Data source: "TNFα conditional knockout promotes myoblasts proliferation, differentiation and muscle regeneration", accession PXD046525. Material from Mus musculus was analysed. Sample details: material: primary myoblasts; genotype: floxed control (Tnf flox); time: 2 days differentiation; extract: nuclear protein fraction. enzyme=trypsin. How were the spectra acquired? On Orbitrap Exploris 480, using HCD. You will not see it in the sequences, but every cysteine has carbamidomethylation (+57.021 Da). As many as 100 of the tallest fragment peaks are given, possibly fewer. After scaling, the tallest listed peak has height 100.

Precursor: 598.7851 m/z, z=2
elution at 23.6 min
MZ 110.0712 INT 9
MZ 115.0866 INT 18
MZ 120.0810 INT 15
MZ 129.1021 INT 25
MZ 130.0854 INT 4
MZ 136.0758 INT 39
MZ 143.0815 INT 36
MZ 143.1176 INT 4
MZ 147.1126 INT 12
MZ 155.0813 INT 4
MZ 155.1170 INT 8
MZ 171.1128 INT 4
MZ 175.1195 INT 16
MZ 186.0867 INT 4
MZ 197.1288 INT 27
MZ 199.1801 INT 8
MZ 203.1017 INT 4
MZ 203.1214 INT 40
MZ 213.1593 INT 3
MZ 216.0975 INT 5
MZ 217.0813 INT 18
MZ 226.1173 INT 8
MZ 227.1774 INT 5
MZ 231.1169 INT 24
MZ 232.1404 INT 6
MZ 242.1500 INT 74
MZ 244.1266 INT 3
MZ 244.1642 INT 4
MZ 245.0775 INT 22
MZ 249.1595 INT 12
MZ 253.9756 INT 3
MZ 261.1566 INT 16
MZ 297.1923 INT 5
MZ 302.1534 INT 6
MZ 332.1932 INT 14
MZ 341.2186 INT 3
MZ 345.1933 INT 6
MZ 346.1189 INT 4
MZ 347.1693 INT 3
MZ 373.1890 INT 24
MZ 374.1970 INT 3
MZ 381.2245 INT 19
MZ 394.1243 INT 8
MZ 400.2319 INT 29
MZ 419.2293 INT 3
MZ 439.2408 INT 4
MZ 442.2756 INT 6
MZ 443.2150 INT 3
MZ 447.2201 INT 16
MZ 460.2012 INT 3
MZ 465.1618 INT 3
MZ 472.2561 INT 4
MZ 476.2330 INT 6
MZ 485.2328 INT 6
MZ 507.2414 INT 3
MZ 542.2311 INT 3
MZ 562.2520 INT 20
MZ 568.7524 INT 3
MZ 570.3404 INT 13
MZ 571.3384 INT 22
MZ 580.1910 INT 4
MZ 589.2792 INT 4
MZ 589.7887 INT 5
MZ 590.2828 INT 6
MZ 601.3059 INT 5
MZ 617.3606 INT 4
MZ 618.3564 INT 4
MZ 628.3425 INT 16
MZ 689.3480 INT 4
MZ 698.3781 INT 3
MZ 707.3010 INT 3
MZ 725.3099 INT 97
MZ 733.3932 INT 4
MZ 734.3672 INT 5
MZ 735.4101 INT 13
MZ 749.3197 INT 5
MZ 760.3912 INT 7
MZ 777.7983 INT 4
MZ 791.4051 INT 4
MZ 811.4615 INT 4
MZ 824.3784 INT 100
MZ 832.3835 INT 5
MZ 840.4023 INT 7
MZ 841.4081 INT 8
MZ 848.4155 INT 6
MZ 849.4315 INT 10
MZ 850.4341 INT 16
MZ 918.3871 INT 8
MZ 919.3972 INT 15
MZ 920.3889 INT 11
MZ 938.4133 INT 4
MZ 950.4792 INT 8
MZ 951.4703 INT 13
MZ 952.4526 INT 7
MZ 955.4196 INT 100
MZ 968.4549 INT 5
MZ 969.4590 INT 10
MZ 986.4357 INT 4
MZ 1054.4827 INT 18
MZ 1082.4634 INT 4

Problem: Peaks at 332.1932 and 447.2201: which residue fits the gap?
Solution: The gap is 115.0269, which matches aspartate (D), residue mass 115.0269.

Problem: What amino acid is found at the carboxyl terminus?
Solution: Lysine (K)

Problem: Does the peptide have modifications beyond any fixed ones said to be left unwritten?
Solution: Nope.

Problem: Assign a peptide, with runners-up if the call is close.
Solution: AAVMVYDDANK (confidence 99%)

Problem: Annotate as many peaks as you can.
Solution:
- y1, 147.1126
- y2, 261.1566
- y3, 332.1932
- y4, 447.2201
- y5, 562.2520
- y6, 725.3099
- y7, 824.3784
- y8, 955.4196
- y9, 1054.4827
- b2, 143.0815
- b3, 242.1500
- b4, 373.1890
- b5, 472.2561
- y1-H2O, 129.1021
- y1-NH3, 130.0854
- y2-NH3, 244.1266
- y6-H2O, 707.3010
- a2, 115.0866
- a4, 345.1933
- int AV-CO, 143.1176
- int AV, 171.1128
- int AN, 186.0867
- int VM-CO, 203.1214
- int VM, 231.1169
- int AVM, 302.1534
- int YDD, 394.1243
- int YDDA, 465.1618
- imm(Y), 136.0758

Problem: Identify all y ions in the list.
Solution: y1, y2, y3, y4, y5, y6, y7, y8 and y9.

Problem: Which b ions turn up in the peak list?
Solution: b2, b3, b4 and b5.

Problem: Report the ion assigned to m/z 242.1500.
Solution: mz=242.1500; ion=b3; description=the first 3 residues (AAV), charge 1+